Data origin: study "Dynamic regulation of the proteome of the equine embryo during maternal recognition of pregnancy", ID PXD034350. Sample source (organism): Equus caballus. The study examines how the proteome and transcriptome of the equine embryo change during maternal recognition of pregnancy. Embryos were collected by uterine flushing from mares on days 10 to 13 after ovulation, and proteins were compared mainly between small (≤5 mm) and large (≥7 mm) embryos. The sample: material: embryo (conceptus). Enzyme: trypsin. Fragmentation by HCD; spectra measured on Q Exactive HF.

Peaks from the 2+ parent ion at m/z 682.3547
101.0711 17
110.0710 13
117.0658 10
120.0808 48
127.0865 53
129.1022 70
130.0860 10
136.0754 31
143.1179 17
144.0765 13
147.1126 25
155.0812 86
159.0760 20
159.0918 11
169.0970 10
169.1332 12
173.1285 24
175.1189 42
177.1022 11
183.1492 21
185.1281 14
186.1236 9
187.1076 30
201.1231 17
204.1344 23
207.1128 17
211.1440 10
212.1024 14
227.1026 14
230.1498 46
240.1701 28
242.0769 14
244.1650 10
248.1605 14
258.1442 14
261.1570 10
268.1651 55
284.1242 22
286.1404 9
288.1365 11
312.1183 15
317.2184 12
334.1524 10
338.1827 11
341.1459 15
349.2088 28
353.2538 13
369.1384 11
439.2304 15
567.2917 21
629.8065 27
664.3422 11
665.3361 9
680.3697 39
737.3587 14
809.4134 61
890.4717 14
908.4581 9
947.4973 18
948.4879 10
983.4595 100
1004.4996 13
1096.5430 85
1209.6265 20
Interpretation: GPIVM[Carbamidomethyl]ELQTYR
Certainty: 0.70
Other contenders: something unlisted 0.30
Neutral mass: 1362.695 Da
Peaks accounted for:
y1+	175.12
y2+	338.18
y3+	439.23
y4+	567.29
y5+	680.37
y6+	809.41
y8+	1096.54
y9+	1209.63
b2+	155.08
b3+	268.17
b8-NH3+	908.46
a2+	127.09
a3+	240.17
immonium Q	101.07
immonium Y	136.08